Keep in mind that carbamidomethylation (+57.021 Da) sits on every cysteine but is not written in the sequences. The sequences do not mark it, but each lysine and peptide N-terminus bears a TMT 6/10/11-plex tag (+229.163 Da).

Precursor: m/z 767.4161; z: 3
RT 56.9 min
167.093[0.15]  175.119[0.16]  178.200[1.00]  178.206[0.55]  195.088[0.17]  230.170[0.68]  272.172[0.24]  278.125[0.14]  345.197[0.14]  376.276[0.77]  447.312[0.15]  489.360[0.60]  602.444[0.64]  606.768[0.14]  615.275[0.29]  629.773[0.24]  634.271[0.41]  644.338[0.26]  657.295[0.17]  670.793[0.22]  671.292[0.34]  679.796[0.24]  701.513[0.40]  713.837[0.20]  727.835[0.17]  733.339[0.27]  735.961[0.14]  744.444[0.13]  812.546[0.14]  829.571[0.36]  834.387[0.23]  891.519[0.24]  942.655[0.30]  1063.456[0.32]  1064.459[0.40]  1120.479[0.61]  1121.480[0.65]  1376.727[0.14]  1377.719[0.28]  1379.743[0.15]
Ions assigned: {"internal GH-CO": 167.093, "internal GH": 195.088, "intact tag": 230.170, "b1": 345.197, "y1": 376.276, "y2": 489.360, "y3": 602.444, "b3": 634.271, "b10-H2O++": 670.793, "b10-H2O++ iso1": 671.292, "b10++": 679.796, "y4": 701.513, "b4": 733.339, "y5-NH3": 812.546, "y5": 829.571, "b5": 834.387, "y6": 942.655, "b7": 1063.456, "b7 iso1": 1064.459, "b8": 1120.479, "b8 iso1": 1121.480}
Peptide: DCEVTNDGHTIQVILK (confidence 99%)
Calculated mass: 2299.2248 Da
Share of listed intensity explained: 63%
From protein: Carbonic anhydrase-related protein (Ca8, P28651)
Protein's organism: Mus musculus
Measured neutral mass: 2299.226 Da

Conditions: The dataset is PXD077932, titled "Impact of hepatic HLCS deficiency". The material is from Mus musculus. The protein sample was treated with trypsin for digestion. How were the spectra acquired? On Orbitrap Fusion Lumos, using HCD.